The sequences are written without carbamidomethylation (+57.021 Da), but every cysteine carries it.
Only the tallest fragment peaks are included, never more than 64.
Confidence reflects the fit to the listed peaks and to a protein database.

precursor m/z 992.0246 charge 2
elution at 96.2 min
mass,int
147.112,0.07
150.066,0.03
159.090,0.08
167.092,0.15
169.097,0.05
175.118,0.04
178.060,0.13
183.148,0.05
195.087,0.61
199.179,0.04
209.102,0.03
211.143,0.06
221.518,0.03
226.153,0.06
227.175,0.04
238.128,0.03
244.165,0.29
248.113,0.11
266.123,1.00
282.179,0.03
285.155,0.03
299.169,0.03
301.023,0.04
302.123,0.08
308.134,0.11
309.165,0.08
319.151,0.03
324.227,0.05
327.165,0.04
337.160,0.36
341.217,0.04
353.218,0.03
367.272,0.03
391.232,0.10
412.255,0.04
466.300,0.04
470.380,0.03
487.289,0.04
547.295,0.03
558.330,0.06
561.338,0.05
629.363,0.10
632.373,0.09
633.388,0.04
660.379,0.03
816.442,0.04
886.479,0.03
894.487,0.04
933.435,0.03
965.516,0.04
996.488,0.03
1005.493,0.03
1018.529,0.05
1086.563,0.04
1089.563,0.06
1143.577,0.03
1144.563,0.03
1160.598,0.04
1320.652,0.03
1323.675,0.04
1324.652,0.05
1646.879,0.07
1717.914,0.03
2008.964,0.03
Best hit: GHAAPLLYAAWAEAGLFPK [high]
Monoisotopic mass: 1982.0414 Da; Explained intensity: 78%; Cleavages seen: 13 of 18; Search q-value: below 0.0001; From protein: Transketolase (Tktl, A0A0K2GG43); Residues: 75-93; Taxon: Nitrospira moscoviensis
Explained peaks: 147.112 -> y1, 159.090 -> imm(W), 167.092 -> a2, 169.097 -> int. AP, 183.148 -> int. PL-CO, 195.087 -> b2, 209.102 -> int. HA, 211.143 -> int. PL, 226.153 -> y2-H2O, 238.128 -> a3, 244.165 -> y2, 248.113 -> b3-H2O, 266.123 -> b3, 282.179 -> int. APL, 309.165 -> a4, 319.151 -> b4-H2O, 324.227 -> int. PLL, 337.160 -> b4, 353.218 -> int. AAPL, 391.232 -> y3, 487.289 -> y4-NH3, 547.295 -> b6, 558.330 -> int. PLLYA, 561.338 -> y5, 629.363 -> int. PLLYAA, 632.373 -> y6, 660.379 -> b7, 886.479 -> y17-NH3^2, 894.487 -> b9, 965.516 -> b10, 1018.529 -> y9, 1089.563 -> y10, 1143.577 -> y11-NH3, 1160.598 -> y11, 1323.675 -> y12, 1646.879 -> y15, 1717.914 -> y16
Further peaks fit a co-eluting peptide: LLNAVAATTLPAASYAQHFETVSLCLSK (3+), giving 227.175 -> b2, 341.217 -> b3, 412.255 -> b4, 1320.652 -> y11, 2008.964 -> y18

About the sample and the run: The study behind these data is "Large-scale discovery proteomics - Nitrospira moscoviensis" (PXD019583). The sample was obtained from Nitrospira moscoviensis. Conditions of this sample: run type: fraction series; strain: M-1; genome: NZ_CP011801.1; material: cells; medium: NOB mineral salts medium with nitrite; setting: membrane bioreactor, steady state; extract: soluble protein fraction, high pH reversed-phase fractionated; fraction: high pH fraction 8. Enzyme used for proteolysis: trypsin. Spectrometer: Q Exactive.